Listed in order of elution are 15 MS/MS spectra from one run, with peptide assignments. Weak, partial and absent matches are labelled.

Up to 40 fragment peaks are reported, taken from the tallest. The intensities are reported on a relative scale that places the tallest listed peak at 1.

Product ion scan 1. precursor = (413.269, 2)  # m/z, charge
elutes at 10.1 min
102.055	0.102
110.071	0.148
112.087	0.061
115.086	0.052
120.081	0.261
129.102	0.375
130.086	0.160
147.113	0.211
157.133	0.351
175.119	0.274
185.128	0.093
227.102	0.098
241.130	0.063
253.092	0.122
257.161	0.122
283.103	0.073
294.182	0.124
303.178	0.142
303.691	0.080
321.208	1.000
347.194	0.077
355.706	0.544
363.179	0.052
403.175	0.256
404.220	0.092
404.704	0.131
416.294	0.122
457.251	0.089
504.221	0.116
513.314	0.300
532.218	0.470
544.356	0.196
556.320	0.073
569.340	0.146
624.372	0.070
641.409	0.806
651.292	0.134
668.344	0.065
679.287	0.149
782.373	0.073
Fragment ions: [(175.119, "y1 +R"), (416.294, "y3 +KL"), (544.356, "y4 +Q"), (641.409, "y5 +P"), (321.208, "y5++"), (185.128, "b2 +AL"), (157.133, "a2"), (112.087, "imm R-NH3")]
First choice: ALPQKLR
Match probability: 90%
Formula: C37H68N12O9
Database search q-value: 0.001
From protein: L-glutamate gamma-semialdehyde dehydrogenase (Amuc_2066, B2UPA5)

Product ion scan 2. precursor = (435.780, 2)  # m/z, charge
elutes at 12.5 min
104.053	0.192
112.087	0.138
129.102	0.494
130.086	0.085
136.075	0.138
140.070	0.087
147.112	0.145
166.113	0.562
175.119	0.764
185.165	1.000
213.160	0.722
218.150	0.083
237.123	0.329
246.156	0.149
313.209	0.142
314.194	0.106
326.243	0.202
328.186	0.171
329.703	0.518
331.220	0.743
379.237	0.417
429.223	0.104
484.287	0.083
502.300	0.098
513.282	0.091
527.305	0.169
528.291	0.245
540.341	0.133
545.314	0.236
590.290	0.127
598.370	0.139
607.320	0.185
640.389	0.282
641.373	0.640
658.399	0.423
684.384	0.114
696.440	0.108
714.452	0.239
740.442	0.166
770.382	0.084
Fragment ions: [(175.119, "y1 +R"), (331.220, "y2 +R"), (545.314, "y4 +VD"), (658.399, "y5 +I"), (329.703, "y5++"), (379.237, "y6++ +V"), (213.160, "b2 +LV"), (326.243, "b3 +I"), (540.341, "b5 +VD"), (696.440, "b6 +R"), (313.209, "y2-H2O"), (314.194, "y2-NH3"), (429.223, "y3-NH3"), (527.305, "y4-H2O"), (528.291, "y4-NH3"), (640.389, "y5-H2O"), (641.373, "y5-NH3"), (740.442, "y6-NH3"), (185.165, "a2"), (328.186, "int(IVD)"), (484.287, "int(IVDR)"), (112.087, "imm R-NH3")]
First choice: LVIVDRR
Match probability: 99%
Formula: C38H71N13O10
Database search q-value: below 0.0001
From protein: exo-alpha-sialidase (Amuc_1547, B2ULI1)

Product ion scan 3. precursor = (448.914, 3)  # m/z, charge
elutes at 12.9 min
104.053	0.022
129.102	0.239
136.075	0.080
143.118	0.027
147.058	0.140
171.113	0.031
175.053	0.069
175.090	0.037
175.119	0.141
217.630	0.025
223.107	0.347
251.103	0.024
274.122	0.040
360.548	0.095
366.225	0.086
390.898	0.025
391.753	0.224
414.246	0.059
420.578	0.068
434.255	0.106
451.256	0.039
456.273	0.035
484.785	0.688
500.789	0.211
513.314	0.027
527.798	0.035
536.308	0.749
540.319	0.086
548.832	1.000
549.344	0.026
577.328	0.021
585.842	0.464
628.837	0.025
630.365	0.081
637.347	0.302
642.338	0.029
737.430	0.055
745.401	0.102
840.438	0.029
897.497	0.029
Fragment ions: [(175.119, "y1 +R"), (434.255, "y3 +MK"), (217.630, "y3++"), (745.401, "y6 +PVD"), (451.256, "y7++ +R"), (500.789, "y8++ +V"), (536.308, "y9++ +A"), (585.842, "y10++ +V"), (390.898, "y10+++"), (637.347, "y11++ +C"), (175.053, "b2 +AC"), (274.122, "b3 +V"), (527.798, "y9-NH3++"), (577.328, "y10-NH3++"), (628.837, "y11-NH3++"), (147.058, "a2"), (143.118, "int(VA-CO)"), (171.113, "int(VA)"), (104.053, "imm M")]
First choice: ACVAVRPVDMKR
Match probability: 99%
Formula: C56H101N19O15S2
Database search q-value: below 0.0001
From protein: Alpha-2-macroglobulin domain protein (Amuc_1565, B2ULJ9)

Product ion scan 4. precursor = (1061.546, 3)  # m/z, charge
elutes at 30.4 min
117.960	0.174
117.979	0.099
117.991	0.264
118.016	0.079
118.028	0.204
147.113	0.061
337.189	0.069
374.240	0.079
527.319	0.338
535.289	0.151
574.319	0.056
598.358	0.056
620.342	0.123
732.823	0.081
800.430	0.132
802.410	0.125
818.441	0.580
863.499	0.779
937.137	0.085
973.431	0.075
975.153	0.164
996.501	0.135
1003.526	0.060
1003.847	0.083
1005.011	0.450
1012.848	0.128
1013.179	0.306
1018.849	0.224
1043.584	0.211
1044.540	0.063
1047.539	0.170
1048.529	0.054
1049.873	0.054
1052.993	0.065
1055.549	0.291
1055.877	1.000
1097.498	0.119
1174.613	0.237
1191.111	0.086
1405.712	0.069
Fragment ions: [(147.113, "y1 +K"), (374.240, "y3 +NL"), (574.319, "y5 +AE"), (802.410, "y7 +PM"), (1174.613, "y11"), (1005.011, "b17++"), (1191.111, "b21++"), (996.501, "b17-NH3++"), (1055.549, "precursor-H2O+++"), (1055.877, "precursor-NH3+++")]
First choice: RRVERGEAPLFNSHMLDASTLPMAENLK
Match probability: 60%
Other possibilities: anything else, 40%

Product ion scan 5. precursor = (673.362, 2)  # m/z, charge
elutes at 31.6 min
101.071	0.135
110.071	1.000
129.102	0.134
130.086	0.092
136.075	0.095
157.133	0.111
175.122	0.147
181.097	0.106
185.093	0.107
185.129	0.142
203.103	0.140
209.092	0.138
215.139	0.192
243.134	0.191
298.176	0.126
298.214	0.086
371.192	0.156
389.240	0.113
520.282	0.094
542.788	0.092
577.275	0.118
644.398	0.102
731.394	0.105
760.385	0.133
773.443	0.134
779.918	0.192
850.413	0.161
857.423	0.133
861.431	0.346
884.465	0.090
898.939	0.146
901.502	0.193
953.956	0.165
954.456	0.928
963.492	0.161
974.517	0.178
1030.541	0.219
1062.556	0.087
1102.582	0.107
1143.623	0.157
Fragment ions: [(389.240, "y3 +LEK"), (644.398, "y6 +AAI"), (773.443, "y7 +E"), (901.502, "y8 +Q"), (1030.541, "y9 +E"), (1143.623, "y10 +L"), (203.103, "b2 +TT"), (129.102, "y1-H2O"), (130.086, "y1-NH3"), (884.465, "y8-NH3"), (185.093, "b2-H2O"), (298.176, "b3-H2O"), (298.214, "int(AIL)"), (101.071, "imm Q")]
First choice: TTLEQEAAILEK
Match probability: 90%
Formula: C58H100N14O22
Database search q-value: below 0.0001
From protein: Chromosome partition protein Smc (Amuc_0706, B2UQ08)
Likely co-fragmented peptide: LEQLTEDLLDR (2+, m/z 672.86): b2 243.134, b3 371.192, y6 760.385, y7 861.431, y8 974.517, y9 1102.582

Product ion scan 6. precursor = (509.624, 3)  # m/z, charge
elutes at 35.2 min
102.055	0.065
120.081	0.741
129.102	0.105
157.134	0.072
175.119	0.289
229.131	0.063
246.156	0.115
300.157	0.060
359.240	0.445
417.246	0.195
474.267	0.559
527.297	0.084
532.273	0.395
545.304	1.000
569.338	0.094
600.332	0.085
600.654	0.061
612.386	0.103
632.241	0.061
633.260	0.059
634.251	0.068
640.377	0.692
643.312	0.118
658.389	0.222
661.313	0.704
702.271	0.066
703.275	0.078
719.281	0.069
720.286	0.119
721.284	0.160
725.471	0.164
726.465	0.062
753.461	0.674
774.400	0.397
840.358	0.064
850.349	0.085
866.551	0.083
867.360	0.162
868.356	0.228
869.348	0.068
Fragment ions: [(175.119, "y1 +R"), (417.246, "y3 +LE"), (532.273, "y4 +D"), (661.313, "y5 +E"), (774.400, "y6 +L"), (569.338, "b5"), (640.377, "b6 +A"), (753.461, "b7 +L"), (866.551, "b8 +L"), (527.297, "y9-H2O++"), (157.134, "a2"), (612.386, "a6"), (725.471, "a7"), (300.157, "int(DLA)"), (102.055, "imm E")]
First choice: IARDLALLEDLER
Match probability: 99%
Formula: C66H115N19O22
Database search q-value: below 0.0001
From protein: Multifunctional fusion protein (murB, B2UPW2)

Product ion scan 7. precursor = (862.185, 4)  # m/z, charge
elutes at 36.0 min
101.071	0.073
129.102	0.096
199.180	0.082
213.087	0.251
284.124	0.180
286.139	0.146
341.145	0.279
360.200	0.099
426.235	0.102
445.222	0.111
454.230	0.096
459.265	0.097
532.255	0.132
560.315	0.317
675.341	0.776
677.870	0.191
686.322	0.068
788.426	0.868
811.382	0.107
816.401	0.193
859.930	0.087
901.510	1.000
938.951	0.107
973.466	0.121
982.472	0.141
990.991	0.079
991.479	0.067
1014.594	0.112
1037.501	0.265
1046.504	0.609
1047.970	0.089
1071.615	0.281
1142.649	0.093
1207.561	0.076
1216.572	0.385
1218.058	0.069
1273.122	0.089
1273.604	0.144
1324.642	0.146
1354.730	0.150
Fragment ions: [(360.200, "y3 +NAR"), (459.265, "y4 +V"), (560.315, "y5 +T"), (675.341, "y6 +D"), (788.426, "y7 +L"), (901.510, "y8 +L"), (1014.594, "y9 +I"), (1071.615, "y10 +G"), (1142.649, "y11 +A"), (1354.730, "y13 +PD"), (677.870, "y13++"), (445.222, "b4"), (532.255, "b5 +S"), (686.322, "b13++"), (816.401, "b15++ +FI"), (938.951, "b18++ +STG"), (982.472, "b19++ +S"), (1046.504, "b20++ +Q"), (1216.572, "b24++"), (811.382, "b24+++"), (1273.122, "b25++ +I"), (973.466, "b19-H2O++"), (1037.501, "b20-H2O++"), (1207.561, "b24-H2O++"), (213.087, "int(PD)"), (284.124, "int(PDA)"), (341.145, "int(QPD)"), (454.230, "int(PDAGI)"), (101.071, "imm Q")]
First choice: MANKSPNGASYIHFISTGSQPDAGILLDTVNAR
Match probability: 99%
Formula: C149H237N43O49S
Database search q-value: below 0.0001
From protein: exo-alpha-sialidase (Amuc_1547, B2ULI1)

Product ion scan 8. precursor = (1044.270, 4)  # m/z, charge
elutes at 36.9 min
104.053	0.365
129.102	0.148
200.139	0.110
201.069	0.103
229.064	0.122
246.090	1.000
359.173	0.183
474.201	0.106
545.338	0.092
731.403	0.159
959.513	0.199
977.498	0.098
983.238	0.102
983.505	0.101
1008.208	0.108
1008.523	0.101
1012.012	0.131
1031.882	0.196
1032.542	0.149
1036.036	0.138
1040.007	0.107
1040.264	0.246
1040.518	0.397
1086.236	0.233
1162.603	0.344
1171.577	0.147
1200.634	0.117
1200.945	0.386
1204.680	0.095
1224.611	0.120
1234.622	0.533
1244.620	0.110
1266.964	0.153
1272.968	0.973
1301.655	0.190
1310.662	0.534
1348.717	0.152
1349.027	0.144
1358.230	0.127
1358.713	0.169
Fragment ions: [(545.338, "y5"), (731.403, "y7 +GE"), (959.513, "y9 +ID"), (246.090, "b2 +MN"), (359.173, "b3 +I"), (474.201, "b4 +D"), (129.102, "y1-H2O"), (229.064, "b2-NH3"), (1040.007, "precursor-NH3++++"), (104.053, "imm M"), (1040.264, "precursor-NH3++++ M+1"), (1040.518, "precursor-NH3++++ M+2")]
First choice: MNIDTDTQYAFTRPIVSHMCEHINGVLKIDGEVGNKK
Match probability: 60%
Other possibilities: anything else, 40%

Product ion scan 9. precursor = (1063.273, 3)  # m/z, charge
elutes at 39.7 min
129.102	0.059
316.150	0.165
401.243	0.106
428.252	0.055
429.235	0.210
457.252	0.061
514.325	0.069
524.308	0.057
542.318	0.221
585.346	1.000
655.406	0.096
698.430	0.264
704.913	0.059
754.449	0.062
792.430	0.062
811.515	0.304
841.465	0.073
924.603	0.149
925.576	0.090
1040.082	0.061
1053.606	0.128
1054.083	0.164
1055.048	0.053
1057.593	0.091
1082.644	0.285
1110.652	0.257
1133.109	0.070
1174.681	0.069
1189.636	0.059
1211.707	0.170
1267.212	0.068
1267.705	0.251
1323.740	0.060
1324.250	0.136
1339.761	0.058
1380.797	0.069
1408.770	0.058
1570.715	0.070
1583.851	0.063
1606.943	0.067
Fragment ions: [(585.346, "y5"), (698.430, "y6 +I"), (811.515, "y7 +I"), (924.603, "y8 +I"), (1110.652, "y10 +GE"), (1211.707, "y11 +T"), (1339.761, "y12 +Q"), (1267.212, "y23++"), (1323.740, "y24++ +L"), (316.150, "b3 +LSD"), (429.235, "b4 +I"), (542.318, "b5 +L"), (655.406, "b6 +L"), (841.465, "b8 +GE"), (1082.644, "b10 +KI"), (129.102, "y1-H2O"), (524.308, "b5-H2O"), (514.325, "a5"), (1057.593, "precursor-NH3+++"), (428.252, "int(LGEK)"), (1324.250, "y24++ M+1")]
First choice: LSDILLGEKIPLDVVNEQTGEIIIPANRK
Match probability: 90%
Formula: C142H243N37O45
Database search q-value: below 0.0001
From protein: DNA-directed RNA polymerase subunit beta (rpoB, B2UQY2)

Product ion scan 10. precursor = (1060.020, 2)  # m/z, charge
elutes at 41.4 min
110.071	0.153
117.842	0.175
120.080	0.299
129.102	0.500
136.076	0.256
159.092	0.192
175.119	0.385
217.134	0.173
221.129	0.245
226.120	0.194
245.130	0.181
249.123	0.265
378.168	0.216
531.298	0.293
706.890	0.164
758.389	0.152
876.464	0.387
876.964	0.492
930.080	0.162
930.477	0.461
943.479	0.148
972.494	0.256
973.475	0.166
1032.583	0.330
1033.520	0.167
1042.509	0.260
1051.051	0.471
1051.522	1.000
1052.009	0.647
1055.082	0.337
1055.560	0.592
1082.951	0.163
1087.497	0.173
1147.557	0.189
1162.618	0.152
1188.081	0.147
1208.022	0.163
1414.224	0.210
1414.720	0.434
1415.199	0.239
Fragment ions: [(175.119, "y1 +R"), (531.298, "y4 +EAR"), (1147.557, "y10"), (930.477, "y16++"), (758.389, "b7"), (972.494, "b9 +VD"), (1087.497, "b10 +D"), (1051.522, "precursor-NH3++"), (159.092, "imm W")]
First choice: SGDAWKLVDDVLACDEARR
Match probability: 90%
Formula: C89H143N27O31S
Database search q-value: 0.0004
From protein: Serine--tRNA ligase (serS, B2UPP6)

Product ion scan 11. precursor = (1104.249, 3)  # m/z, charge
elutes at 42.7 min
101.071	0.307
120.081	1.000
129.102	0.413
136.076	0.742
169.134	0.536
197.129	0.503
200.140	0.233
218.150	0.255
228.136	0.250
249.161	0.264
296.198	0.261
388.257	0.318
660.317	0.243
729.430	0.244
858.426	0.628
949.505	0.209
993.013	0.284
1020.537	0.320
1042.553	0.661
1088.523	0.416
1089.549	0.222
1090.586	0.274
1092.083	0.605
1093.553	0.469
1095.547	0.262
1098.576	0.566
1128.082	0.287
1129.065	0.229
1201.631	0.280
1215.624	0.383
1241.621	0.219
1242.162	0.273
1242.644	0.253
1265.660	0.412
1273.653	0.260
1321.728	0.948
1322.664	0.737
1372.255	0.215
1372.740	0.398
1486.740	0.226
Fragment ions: [(388.257, "y3 +QIK"), (1321.728, "y23++"), (1372.255, "y24++ +T"), (129.102, "y1-H2O"), (101.071, "a2"), (1098.576, "precursor-NH3+++"), (120.081, "imm F"), (136.076, "imm Y")]
First choice: AGEFYTPHEVSLLMSEIVAAHLKDRQQIK
Match probability: 60%
Other possibilities: anything else, 40%

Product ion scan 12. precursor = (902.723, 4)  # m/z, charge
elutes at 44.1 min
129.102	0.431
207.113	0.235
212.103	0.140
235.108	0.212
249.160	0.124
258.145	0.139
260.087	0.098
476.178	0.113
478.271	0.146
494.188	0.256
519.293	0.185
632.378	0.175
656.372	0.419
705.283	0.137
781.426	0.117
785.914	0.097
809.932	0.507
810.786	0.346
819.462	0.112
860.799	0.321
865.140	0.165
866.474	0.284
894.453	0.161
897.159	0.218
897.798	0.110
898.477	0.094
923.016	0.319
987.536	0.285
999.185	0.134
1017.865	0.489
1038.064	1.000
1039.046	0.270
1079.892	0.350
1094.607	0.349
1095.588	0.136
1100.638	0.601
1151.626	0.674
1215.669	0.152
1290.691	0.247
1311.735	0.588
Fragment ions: [(1290.691, "y23++"), (860.799, "y23+++"), (1017.865, "y28+++"), (1079.892, "y29+++ +W"), (258.145, "b3 +IGS"), (898.477, "precursor-NH3++++")]
First choice: IGSLWGGDLEPGGWKFLDDADVALSLKNPPRQR
Match probability: 60%
Other possibilities: anything else, 40%

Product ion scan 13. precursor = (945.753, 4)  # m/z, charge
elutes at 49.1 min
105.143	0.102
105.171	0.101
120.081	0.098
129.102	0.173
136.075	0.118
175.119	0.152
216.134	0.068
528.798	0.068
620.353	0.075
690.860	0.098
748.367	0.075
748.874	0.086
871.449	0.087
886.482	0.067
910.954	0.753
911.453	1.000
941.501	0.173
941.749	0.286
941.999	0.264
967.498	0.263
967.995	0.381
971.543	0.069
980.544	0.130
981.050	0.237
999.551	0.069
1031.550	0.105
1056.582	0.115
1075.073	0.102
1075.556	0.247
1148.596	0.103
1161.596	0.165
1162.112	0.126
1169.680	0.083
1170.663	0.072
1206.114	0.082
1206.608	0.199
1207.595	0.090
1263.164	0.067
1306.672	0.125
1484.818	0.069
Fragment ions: [(175.119, "y1 +R"), (690.860, "y12++"), (748.367, "y13++ +D"), (910.954, "y16++ +PLD"), (967.498, "y17++ +L"), (1031.550, "y18++ +K"), (1075.073, "y19++ +S"), (1148.596, "y20++ +F"), (1206.114, "y21++ +D"), (886.482, "b7"), (999.551, "b8 +L"), (1056.582, "b9 +G"), (528.798, "b9++"), (1169.680, "b10 +I"), (1484.818, "b13 +SLD"), (980.544, "b17++"), (971.543, "b17-H2O++"), (941.501, "precursor-NH3++++"), (216.134, "int(SK)"), (120.081, "imm F"), (136.075, "imm Y"), (748.874, "y13++ M+1"), (911.453, "y16++ M+1"), (941.749, "precursor-NH3++++ M+1"), (941.999, "precursor-NH3++++ M+2"), (967.995, "y17++ M+1"), (981.050, "b17++ M+1"), (1206.608, "y21++ M+1")]
First choice: QLVRYPELGISLDFSKLPLDDAFLSSMQGRIDR
Match probability: 90%
Formula: C169H271N45O51S
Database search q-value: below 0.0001
From protein: Glucose-6-phosphate isomerase (pgi, B2UNS2)

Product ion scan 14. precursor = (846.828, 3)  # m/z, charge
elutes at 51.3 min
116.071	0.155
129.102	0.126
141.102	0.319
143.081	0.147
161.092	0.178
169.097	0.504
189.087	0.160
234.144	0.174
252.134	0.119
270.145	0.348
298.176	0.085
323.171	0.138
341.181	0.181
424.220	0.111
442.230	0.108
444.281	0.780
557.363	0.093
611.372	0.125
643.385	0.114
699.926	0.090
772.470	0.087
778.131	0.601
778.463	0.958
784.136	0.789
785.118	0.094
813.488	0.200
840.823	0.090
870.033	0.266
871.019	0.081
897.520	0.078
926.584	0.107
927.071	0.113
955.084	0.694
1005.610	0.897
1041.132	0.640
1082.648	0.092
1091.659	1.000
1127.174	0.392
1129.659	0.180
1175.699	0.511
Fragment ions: [(234.144, "y2 +SK"), (444.281, "y4 +PL"), (557.363, "y5 +L"), (1129.659, "y10"), (643.385, "y11++ +R"), (699.926, "y12++ +L"), (813.488, "y14++ +QV"), (870.033, "y15++ +L"), (926.584, "y16++ +L"), (955.084, "y17++ +G"), (1005.610, "y18++ +T"), (1041.132, "y19++ +A"), (1091.659, "y20++ +T"), (1127.174, "y21++ +A"), (1175.699, "y22++ +P"), (784.136, "y22+++"), (189.087, "b2 +ST"), (129.102, "y1-H2O"), (1082.648, "y20-H2O++"), (161.092, "a2"), (840.823, "precursor-H2O+++"), (141.102, "int(PA-CO)"), (169.097, "int(PA)"), (252.134, "int(TPA-H2O)"), (270.145, "int(TPA)"), (298.176, "int(PLS)"), (341.181, "int(PATA)"), (442.230, "int(PATAT)")]
First choice: STPATATGLLQVLRPLYAQLPLSK
Match probability: 99%
Formula: C116H196N30O33
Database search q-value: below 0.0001
From protein: UvrABC system protein A (Amuc_1452, B2UL01)

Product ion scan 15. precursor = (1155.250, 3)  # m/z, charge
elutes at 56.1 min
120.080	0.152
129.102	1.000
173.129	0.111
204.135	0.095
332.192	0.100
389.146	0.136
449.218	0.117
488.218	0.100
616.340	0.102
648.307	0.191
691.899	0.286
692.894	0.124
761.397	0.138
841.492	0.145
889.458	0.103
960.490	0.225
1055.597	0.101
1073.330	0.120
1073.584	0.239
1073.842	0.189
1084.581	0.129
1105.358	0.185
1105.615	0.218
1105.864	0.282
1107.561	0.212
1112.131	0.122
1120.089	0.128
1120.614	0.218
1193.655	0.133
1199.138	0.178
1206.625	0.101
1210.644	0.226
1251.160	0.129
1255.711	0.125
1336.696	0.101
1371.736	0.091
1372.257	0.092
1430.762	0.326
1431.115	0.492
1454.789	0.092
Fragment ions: [(449.218, "y4"), (648.307, "y6 +AQ"), (761.397, "y7 +I"), (889.458, "y8 +Q"), (960.490, "y9 +A"), (1107.561, "y10 +F"), (1206.625, "y11 +V"), (389.146, "b3 +MEQ"), (488.218, "b4 +V"), (129.102, "y1-H2O"), (120.080, "imm F")]
First choice: MEQVSLMELGKLAAEGQLEAEVFAQIAQCAQK
Match probability: 45%
Other possibilities: MEQVSLMELGKLAAEGQIEAEVFAQIAQCAQK, 45%
The I/L forms fit the peaks equally well.

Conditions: Taxon: Akkermansia muciniphila ATCC BAA-835. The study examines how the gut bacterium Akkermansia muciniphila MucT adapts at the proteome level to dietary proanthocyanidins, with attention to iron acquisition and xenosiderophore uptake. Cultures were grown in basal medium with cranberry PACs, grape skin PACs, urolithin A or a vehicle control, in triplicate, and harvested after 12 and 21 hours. Recorded for this sample: strain: MucT (ATCC BAA-835); material: cells; medium: basal medium; treatment: vehicle control; time: 12 h. Digest: trypsin. Acquisition: HCD on Orbitrap Exploris 480.